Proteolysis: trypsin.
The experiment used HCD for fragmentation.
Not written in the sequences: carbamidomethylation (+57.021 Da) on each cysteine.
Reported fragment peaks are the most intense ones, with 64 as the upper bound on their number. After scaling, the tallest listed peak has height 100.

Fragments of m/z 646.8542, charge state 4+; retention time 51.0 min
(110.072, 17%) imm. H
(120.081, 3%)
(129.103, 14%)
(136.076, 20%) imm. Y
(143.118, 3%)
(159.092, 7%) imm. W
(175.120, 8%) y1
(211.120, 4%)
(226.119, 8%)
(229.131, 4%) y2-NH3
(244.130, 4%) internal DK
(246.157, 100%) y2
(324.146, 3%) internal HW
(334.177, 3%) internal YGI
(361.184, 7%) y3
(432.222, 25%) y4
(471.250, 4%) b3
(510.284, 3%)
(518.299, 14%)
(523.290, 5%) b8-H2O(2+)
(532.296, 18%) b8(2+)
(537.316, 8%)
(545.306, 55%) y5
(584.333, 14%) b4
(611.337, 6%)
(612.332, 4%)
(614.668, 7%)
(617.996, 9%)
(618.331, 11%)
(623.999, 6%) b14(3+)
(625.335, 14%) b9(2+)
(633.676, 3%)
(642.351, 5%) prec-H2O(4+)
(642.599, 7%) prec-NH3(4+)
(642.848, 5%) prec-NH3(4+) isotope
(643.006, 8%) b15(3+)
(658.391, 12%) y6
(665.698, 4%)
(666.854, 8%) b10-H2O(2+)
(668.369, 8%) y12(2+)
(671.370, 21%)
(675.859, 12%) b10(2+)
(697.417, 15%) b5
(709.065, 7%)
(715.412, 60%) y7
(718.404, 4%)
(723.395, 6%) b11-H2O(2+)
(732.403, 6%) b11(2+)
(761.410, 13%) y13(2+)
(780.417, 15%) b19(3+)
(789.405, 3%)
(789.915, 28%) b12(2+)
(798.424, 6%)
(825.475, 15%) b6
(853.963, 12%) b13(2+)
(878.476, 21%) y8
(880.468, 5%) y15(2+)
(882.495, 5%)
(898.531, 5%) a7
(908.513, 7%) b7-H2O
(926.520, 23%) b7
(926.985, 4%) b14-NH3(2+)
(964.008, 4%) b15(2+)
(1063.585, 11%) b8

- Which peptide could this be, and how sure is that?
  * RQWLLQTHWTLDKYGILADAR (firm)

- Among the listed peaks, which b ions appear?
  b3, b4, b5, b6, b7, b8, b9, b10, b11, b12, b13, b14, b15 and b19.